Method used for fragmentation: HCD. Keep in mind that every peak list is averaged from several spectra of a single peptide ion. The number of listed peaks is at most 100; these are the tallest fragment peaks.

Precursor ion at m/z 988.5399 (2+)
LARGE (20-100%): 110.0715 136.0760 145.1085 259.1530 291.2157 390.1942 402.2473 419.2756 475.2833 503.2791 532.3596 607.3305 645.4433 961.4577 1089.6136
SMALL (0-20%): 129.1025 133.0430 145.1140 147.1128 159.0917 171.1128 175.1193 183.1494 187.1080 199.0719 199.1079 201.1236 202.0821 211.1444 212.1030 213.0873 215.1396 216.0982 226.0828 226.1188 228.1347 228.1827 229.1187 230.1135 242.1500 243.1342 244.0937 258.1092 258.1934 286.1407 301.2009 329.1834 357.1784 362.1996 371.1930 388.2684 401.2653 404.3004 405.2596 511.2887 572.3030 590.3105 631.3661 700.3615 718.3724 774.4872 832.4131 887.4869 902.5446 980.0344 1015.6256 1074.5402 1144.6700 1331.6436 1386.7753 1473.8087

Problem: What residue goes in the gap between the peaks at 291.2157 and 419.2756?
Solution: The match is glutamine (Q): gap 128.0599, residue mass 128.0586.

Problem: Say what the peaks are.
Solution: y1+ = 291.2157 | b2+ = 390.1942 | b3+ = 503.2791 | y3+ = 532.3596 | cleaved tag = 145.1085 | b1+ = 259.1530 | y2+ = 419.2756 | y2-NH3+ = 402.2473 | b7+ = 961.4577 | y4+ = 645.4433 | a3+ = 475.2833 | b4+ = 590.3105 | y6+ = 902.5446 | b4-H2O+ = 572.3030 | y5+ = 774.4872 | b8+ = 1074.5402 | b5+ = 718.3724 | a2+ = 362.1996 | y2-H2O+ = 401.2653 | y7+ = 1015.6256 | b6+ = 832.4131 | y11+ = 1473.8087 | b10+ = 1331.6436 | b5-H2O+ = 700.3615 | EIQ internal = 371.1930 | QE internal = 258.1092 | EI-CO internal = 215.1396 | NE internal = 244.0937 | precursor-NH3++ = 980.0344 | SQ internal = 216.0982 | y8+ = 1144.6700 | IS internal = 201.1236 | IQ internal = 242.1500 | EI internal = 243.1342 | NEI internal = 357.1784 | NE-H2O internal = 226.0828 | QE-CO internal = 230.1135 | y10+ = 1386.7753 | ISQ internal = 329.1834

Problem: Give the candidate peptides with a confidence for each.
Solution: [iTRAQ4plex]-NMISQNEIQEIIQK[iTRAQ4plex]
Match probability: 99%

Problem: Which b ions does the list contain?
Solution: b1, b2, b3, b4, b5, b6, b7, b8 and b10.

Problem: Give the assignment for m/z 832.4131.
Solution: The annotation at m/z 832.4131 is b6+, which stands for the first 6 residues (NMISQN), charge 1+.

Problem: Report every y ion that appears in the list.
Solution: y1, y2, y3, y4, y5, y6, y7, y8, y10 and y11.